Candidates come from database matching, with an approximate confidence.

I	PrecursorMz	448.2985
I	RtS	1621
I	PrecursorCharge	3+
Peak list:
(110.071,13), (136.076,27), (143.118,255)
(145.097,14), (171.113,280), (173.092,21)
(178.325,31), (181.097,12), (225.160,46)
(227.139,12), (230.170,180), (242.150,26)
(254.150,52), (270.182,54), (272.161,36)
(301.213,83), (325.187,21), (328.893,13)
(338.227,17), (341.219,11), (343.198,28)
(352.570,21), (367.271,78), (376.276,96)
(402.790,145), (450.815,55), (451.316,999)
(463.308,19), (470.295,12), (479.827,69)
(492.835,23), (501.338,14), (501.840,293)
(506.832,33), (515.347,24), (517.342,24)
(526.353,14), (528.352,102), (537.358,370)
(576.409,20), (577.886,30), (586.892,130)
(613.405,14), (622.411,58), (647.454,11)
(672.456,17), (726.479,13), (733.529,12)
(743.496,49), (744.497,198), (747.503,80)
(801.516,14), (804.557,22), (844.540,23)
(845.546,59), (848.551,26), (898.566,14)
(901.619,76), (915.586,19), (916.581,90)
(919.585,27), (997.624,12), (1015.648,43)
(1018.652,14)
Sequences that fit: {"VAVATPAK[+229.1629]K[+229.1629]": "99%"}
Elemental formula: C56[13C]8H113N13[15N]2O15
Theoretical neutral mass: 1341.8750 Da
Precursor error: -1.0 ppm
Matched intensity: 72%
Bonds covered: 8 of 8
Taxon: Homo sapiens
Precursor neutral mass: 1341.874 Da
Identified fragments:
- 143.118: a2
- 145.097: internal AT-CO
- 171.113: b2
- 173.092: internal AT
- 230.170: cleaved tag
- 242.150: internal AVA
- 254.150: internal VAT-H2O
- 270.182: b3
- 272.161: internal VAT
- 341.219: b4
- 343.198: internal AVAT
- 367.271: y2²⁺
- 376.276: y1
- 402.790: y3²⁺
- 451.316: y4²⁺
- 492.835: y5-H2O²⁺
- 501.840: y5²⁺
- 526.353: internal PAK[+229.1629]
- 528.352: y6-H2O²⁺
- 537.358: y6²⁺
- 577.886: y7-H2O²⁺
- 586.892: y7²⁺
- 613.405: y8-H2O²⁺
- 622.411: y8²⁺
- 733.529: y2
- 901.619: y4

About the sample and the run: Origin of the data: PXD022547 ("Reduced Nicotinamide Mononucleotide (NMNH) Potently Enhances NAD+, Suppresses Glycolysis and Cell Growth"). Organism of origin: Homo sapiens. Sample conditions: material: cultured cells. Protease: trypsin. Precursors were fragmented using HCD; instrument: Orbitrap Fusion Lumos.